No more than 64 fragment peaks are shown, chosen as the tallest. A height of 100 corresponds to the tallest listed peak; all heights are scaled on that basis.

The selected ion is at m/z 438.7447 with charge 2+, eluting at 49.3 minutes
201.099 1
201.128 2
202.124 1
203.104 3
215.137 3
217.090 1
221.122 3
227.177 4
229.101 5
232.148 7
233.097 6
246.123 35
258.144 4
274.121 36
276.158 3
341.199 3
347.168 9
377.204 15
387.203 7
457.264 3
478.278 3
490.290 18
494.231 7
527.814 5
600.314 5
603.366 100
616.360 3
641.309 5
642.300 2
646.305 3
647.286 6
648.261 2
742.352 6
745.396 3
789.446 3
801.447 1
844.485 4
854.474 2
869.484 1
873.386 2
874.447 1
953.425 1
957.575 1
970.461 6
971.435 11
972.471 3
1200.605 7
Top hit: SWLITEK
Chance of being right: 99%
Alternatives: n/a
Chemical formula: C41H65N9O12
Calculated monoisotopic mass: 875.4753 Da
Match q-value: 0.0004
Neutral mass: 875.475 Da
Explained peaks: 227.177 = internal LI | 246.123 = a2 | 258.144 = y2-H2O | 274.121 = b2 | 276.158 = y2 | 377.204 = y3 | 387.203 = b3 | 457.264 = internal LITE | 490.290 = y4 | 603.366 = y5 | 789.446 = y6

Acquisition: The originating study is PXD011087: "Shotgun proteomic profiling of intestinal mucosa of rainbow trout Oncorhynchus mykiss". In terms of species, the sample is from Oncorhynchus mykiss. Digest: trypsin. The data come from TripleTOF 5600.